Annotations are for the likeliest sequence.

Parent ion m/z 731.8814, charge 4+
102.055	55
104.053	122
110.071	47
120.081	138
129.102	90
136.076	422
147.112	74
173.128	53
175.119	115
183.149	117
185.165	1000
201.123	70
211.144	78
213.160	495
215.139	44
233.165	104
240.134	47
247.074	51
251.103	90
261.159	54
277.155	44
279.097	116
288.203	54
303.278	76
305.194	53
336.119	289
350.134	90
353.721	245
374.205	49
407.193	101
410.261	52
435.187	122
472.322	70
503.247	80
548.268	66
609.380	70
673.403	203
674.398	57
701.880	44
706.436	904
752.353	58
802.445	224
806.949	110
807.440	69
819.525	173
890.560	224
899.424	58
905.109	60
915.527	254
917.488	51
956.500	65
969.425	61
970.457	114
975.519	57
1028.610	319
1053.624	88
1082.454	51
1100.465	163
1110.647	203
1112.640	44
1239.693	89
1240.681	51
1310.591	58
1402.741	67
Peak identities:
- 185.165: a2
- 706.436: y6
- 213.160: b2
- 136.076: Imm-Y
- 353.721: y6²⁺
- 890.560: y8
- 1110.647: y10
- 819.525: y7
- 104.053: Imm-M
- 183.149: int(PI-CO)
- 175.119: y1
- 806.949: y14²⁺
- 350.134: int(YEG)
- 1239.693: y11
- 1053.624: y9
- 503.247: int(PIYE)
- 211.144: int(PI)
- 609.380: y5
- 472.322: y4
- 201.123: int(VT)
- 1402.741: y12
- 975.519: y17²⁺
- 102.055: Imm-E
- 288.203: y2
- 173.128: int(VT-CO)
- 305.194: y5²⁺
- 410.261: y7²⁺
- 247.074: int(MD)
- 374.205: int(PIY)
- 110.071: Imm-H
- 701.880: y12²⁺
- 277.155: int(IY)
Rank 1: IVMDSGDGVTHTVPIYEGYALPHAILR
Match confidence: 0.99
Mods: none | Mass error: +2.1 ppm | Backbone bonds with an ion: 14 of 26 | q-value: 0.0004 | Precursor neutral mass: 2923.496 Da | Termini: one end was not made by the enzyme

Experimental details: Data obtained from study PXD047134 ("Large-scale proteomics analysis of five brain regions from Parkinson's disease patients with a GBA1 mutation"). Sample organism: Homo sapiens. Sample details: material: brain tissue; clinical group: control. For digestion, trypsin was used. The spectra come from Q Exactive HF, and fragmentation was by HCD.